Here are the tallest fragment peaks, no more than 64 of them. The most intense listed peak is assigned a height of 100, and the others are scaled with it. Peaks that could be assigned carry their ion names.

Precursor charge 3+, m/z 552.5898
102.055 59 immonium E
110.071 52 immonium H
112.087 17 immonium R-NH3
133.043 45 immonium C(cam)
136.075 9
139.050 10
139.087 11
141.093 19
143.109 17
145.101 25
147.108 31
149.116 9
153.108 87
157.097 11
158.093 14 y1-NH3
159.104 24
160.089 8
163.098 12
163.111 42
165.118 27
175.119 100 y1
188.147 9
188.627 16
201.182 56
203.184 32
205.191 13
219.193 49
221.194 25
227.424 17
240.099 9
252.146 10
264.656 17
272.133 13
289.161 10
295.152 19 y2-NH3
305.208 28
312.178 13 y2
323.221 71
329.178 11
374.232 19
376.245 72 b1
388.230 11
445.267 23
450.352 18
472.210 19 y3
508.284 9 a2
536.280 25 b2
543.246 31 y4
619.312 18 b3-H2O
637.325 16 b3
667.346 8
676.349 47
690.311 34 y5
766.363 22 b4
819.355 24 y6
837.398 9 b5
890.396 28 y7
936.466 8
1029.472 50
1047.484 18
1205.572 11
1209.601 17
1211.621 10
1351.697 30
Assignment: [+304.2054]-AC[+57.0215]TEAEFAC[+57.0215]HR (99%)
Modifications: an iTRAQ 8-plex tag on the N-terminus, carbamidomethylation on C2 and carbamidomethylation on C9 | Elemental formula: C61[13C]7H106N21[15N]O22S2 | Calculated mass: 1654.7499 Da | Precursor mass error: -1.4 ppm | Share of listed intensity explained: 39% | Bond coverage: 10 of 10 | Protein's organism: Capra hircus | Order not fixed by the main ion series: none

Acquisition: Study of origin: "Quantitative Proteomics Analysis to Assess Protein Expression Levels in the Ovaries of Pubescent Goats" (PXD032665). Derived from Capra hircus. Recorded for this sample: strain: Anhui white goat; material: ovary; itraq mix: prepubertal and pubertal ovaries. Proteolysis: trypsin. Data were collected on Q Exactive HF.